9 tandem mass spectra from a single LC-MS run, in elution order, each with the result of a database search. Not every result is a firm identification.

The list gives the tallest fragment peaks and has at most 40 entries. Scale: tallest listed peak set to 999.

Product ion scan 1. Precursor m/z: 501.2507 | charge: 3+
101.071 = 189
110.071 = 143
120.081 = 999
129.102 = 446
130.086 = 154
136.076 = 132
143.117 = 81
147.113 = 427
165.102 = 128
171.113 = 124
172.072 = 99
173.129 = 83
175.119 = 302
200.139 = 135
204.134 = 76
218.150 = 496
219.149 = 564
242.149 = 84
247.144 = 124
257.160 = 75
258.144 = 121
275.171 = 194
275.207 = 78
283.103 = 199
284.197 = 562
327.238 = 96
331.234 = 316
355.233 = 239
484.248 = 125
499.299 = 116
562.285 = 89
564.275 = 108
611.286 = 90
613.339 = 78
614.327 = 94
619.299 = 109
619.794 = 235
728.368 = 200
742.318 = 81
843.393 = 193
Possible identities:
#1 VFQGNLDNN[Deamidated]SHKK | 0.50
#2 VFQGNLDN[Deamidated]NSHKK | 0.50
These differ only in where the modification sits.
What each peak is, taking the likeliest candidate: 147.113 is y1, 275.207 is y2, 499.299 is y4, 614.327 is y5, 728.368 is y6, 843.393 is y7, 564.275 is y10(2+), 247.144 is b2, 129.102 is y1-H2O, 130.086 is y1-NH3, 619.299 is y11-H2O(2+), 619.794 is y11-NH3(2+), 219.149 is a2, 172.072 is int. GN, 101.071 is imm Q, 110.071 is imm H, 120.081 is imm F

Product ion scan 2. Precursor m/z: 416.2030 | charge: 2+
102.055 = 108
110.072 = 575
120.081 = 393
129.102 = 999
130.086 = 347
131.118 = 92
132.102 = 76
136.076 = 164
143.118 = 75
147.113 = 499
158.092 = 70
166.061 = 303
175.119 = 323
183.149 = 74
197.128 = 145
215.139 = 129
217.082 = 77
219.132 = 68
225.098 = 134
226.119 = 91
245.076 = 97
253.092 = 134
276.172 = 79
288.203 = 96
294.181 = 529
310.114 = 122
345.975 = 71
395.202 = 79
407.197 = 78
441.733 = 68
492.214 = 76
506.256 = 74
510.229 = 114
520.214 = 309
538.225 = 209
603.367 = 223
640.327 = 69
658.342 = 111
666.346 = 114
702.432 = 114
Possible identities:
#1 [Formyl]-HSGIDFK | 0.90
Mods: formylation on the N-terminus
Molecular formula: C37H54N10O12
Calculated monoisotopic mass: 830.3923 Da
Explained intensity: 66%
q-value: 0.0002
Stretches of unproven order: I4-D5
What each peak is: 147.113 is y1, 294.181 is y2, 666.346 is y6, 166.061 is b1, 253.092 is b2, 310.114 is b3, 538.225 is b5, 129.102 is y1-H2O, 130.086 is y1-NH3, 276.172 is y2-H2O, 520.214 is b5-H2O, 225.098 is a2, 510.229 is a5, 407.197 is precursor-H2O(2+), 110.072 is imm H, 120.081 is imm F

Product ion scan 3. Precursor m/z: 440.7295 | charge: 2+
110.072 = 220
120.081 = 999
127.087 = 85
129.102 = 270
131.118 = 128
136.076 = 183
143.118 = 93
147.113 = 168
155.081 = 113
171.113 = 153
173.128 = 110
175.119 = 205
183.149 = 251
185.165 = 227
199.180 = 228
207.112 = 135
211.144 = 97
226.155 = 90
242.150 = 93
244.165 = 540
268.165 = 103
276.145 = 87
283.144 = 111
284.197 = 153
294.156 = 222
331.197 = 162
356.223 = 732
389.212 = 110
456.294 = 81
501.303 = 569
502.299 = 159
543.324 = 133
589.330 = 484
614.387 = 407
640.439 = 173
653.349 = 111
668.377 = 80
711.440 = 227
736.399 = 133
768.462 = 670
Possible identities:
#1 GSFSLS[Formyl]VR | 0.75
What each peak is: 175.119 is y1, 389.212 is y3, 502.299 is y4, 589.330 is y5, 736.399 is y6, 120.081 is imm F

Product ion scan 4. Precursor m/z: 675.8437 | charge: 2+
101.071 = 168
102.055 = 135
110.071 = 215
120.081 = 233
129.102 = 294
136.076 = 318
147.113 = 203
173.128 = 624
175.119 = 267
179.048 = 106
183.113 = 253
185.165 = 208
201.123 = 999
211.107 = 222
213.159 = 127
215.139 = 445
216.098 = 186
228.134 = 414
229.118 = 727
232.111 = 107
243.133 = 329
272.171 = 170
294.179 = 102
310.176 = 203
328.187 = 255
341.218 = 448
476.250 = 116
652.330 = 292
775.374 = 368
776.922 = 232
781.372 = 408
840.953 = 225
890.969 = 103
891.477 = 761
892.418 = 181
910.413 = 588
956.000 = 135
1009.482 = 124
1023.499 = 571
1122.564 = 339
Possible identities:
#1 EVVLEEGTT[Formyl]AFK | 0.65
#2 EVVLEEGT[Formyl]TAFK | 0.20
These differ only in where the modification sits.
What each peak is, taking the likeliest candidate: 147.113 is y1, 294.179 is y2, 652.330 is y6, 781.372 is y7, 910.413 is y8, 1023.499 is y9, 1122.564 is y10, 229.118 is b2, 328.187 is b3, 129.102 is y1-H2O, 476.250 is y4-H2O, 211.107 is b2-H2O, 310.176 is b3-H2O, 102.055 is a1, 201.123 is a2, 185.165 is int. VL-CO, 213.159 is int. VL, 215.139 is int. LE-CO, 243.133 is int. LE, 120.081 is imm F

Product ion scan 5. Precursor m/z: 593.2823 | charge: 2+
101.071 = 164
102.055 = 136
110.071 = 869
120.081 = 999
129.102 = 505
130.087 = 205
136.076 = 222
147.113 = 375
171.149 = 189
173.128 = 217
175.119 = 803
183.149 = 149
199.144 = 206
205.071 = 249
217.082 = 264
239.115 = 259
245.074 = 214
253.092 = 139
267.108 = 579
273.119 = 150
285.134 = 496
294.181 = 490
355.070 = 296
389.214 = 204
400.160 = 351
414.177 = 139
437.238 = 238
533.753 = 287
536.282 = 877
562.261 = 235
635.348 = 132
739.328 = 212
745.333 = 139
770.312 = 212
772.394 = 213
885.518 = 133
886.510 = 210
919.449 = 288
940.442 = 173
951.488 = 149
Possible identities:
#1 [Formyl]-THFTFTEFK | 0.60
#2 T[Formyl]HFTFTEFK | 0.25
These differ only in where the modification sits.
What each peak is, taking the likeliest candidate: 147.113 is y1, 294.181 is y2, 772.394 is y6, 919.449 is y7, 267.108 is b2, 414.177 is b3, 129.102 is y1-H2O, 130.087 is y1-NH3, 745.333 is b6-H2O, 102.055 is a1, 239.115 is a2, 110.071 is imm H, 120.081 is imm F

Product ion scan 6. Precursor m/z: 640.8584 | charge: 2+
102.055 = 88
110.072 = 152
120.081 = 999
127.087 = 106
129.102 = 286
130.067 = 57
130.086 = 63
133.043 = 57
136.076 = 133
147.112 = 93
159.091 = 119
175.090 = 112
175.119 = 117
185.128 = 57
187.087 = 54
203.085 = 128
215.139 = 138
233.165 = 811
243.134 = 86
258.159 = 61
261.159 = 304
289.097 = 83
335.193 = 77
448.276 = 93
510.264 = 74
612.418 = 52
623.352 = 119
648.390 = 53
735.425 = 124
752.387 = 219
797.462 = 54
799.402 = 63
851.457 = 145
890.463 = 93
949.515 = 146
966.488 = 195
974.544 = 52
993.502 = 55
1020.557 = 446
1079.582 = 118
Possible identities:
#1 FLAS[Formyl]VSTVLTSK | 0.45
#2 FIAS[Formyl]VSTVLTSK | 0.45
Mass alone cannot separate the I and L versions.
What each peak is, taking the likeliest candidate: 147.112 is y1, 335.193 is y3, 448.276 is y4, 648.390 is y6, 735.425 is y7, 949.515 is y9, 1020.557 is y10, 261.159 is b2, 129.102 is y1-H2O, 130.086 is y1-NH3, 233.165 is a2, 185.128 is int. LA, 215.139 is int. LT, 120.081 is imm F

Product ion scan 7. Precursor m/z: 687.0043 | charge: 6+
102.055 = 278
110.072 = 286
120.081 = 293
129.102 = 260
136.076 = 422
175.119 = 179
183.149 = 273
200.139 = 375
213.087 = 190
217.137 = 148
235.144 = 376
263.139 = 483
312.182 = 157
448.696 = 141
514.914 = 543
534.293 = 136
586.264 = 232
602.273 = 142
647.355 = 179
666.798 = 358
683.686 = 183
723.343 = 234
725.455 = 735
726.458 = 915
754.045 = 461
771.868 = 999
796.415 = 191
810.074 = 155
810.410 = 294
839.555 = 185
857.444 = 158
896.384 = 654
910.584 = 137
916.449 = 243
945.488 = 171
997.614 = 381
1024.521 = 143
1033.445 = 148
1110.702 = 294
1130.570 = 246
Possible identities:
#1 C[Pyro-carbamidomethyl]KEGKPVYISLPHFLHASPDVSEPIEGLHPNEDEHR | 0.35
What each peak is: 175.119 is y1, 896.384 is y7, 448.696 is y7(2+), 1033.445 is y8, 602.273 is y10(2+), 666.798 is y11(2+), 723.343 is y12(2+), 771.868 is y13(2+), 514.914 is y13(3+), 586.264 is b5, 945.488 is b16(2+), 1024.521 is b18(2+), 1130.570 is b20(2+), 754.045 is b20(3+), 213.087 is int. PD, 235.144 is int. VY-CO, 263.139 is int. VY, 647.355 is int. PIEGLH, 102.055 is imm E, 110.072 is imm H, 120.081 is imm F, 136.076 is imm Y

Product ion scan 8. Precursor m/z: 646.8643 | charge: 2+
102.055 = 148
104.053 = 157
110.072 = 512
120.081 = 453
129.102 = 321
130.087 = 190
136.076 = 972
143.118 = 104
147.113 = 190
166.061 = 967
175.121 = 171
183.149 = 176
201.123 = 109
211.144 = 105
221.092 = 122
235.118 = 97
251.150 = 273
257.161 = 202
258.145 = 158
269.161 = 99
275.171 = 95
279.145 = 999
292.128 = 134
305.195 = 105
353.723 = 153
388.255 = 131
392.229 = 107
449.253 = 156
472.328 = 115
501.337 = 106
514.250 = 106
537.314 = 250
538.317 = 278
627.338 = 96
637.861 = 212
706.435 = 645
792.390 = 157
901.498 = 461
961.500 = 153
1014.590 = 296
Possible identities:
#1 [Formyl]-HLLGVEDLLQK | 0.90
Mods: formylation on the N-terminus
Molecular formula: C58H97N15O18
Calculated monoisotopic mass: 1291.7136 Da
Explained intensity: 55%
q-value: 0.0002
Stretches of unproven order: V5-D7
What each peak is: 147.113 is y1, 275.171 is y2, 388.255 is y3, 501.337 is y4, 901.498 is y8, 1014.590 is y9, 166.061 is b1, 279.145 is b2, 392.229 is b3, 449.253 is b4, 792.390 is b7, 129.102 is y1-H2O, 130.087 is y1-NH3, 257.161 is y2-H2O, 258.145 is y2-NH3, 251.150 is a2, 637.861 is precursor-H2O(2+), 102.055 is imm E, 110.072 is imm H

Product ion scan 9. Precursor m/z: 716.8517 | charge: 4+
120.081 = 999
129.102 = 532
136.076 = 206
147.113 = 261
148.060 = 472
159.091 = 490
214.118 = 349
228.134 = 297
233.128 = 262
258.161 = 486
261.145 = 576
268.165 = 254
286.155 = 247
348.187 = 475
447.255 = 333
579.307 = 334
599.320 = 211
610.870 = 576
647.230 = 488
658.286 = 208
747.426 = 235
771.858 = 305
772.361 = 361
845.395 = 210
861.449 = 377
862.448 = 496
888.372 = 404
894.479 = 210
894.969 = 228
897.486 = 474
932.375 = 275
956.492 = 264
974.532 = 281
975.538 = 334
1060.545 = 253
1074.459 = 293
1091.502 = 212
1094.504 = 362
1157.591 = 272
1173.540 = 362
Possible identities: unidentified

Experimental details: Sample source (organism): Mus musculus. Digestion protease: trypsin.